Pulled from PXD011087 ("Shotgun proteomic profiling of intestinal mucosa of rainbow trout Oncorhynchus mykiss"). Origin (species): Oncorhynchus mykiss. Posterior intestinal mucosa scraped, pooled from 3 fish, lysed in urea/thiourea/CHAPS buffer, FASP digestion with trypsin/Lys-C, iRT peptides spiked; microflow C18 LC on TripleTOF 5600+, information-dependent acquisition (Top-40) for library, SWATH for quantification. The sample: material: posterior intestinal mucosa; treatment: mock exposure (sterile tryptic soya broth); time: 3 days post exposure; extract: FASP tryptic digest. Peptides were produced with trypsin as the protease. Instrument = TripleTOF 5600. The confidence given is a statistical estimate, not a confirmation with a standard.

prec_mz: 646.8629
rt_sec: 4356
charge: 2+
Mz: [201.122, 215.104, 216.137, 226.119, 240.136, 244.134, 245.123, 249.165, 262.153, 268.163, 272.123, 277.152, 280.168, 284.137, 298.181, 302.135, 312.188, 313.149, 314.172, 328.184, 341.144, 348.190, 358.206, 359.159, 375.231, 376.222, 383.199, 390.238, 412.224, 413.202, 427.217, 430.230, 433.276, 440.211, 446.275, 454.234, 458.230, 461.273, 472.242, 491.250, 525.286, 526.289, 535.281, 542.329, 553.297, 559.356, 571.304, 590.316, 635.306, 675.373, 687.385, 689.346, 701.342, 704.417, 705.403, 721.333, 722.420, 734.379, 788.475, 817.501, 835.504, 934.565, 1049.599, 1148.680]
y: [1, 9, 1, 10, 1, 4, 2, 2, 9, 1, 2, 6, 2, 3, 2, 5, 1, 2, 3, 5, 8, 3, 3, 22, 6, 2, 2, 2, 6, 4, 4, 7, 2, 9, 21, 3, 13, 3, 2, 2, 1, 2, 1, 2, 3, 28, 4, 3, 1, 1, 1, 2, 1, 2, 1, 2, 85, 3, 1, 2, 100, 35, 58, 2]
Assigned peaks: 262.153 [y2], 375.231 [y3], 446.275 [y4], 559.356 [y5], 722.420 [y6], 835.504 [y7], 934.565 [y8], 1049.599 [y9], 1148.680 [y10], 244.134 [b3], 359.159 [b4], 458.230 [b5], 571.304 [b6], 734.379 [b7], 245.123 [y2-NH3], 358.206 [y3-NH3], 542.329 [y5-NH3], 704.417 [y6-H2O], 705.403 [y6-NH3], 817.501 [y7-H2O], 226.119 [b3-H2O], 341.144 [b4-H2O], 440.211 [b5-H2O], 553.297 [b6-H2O], 216.137 [a3], 430.230 [a5], 201.122 [internal-LS], 215.104 [internal-VD], 302.135 [internal-SVD], 314.172 [internal-VDV], 348.190 [internal-YLA], 376.222 [internal-VIY], 390.238 [internal-IYL], 491.250 [internal-DVIY]
Candidates:
1) GSVDVIYLALSR - 0.99
Mods: none
Molecular formula: C58H97N15O18
Calculated mass: 1291.7136 Da
Precursor error: -1.8 ppm
Explained intensity: 87%
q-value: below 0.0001
Stretches of unproven order: G1-S2, S11-R12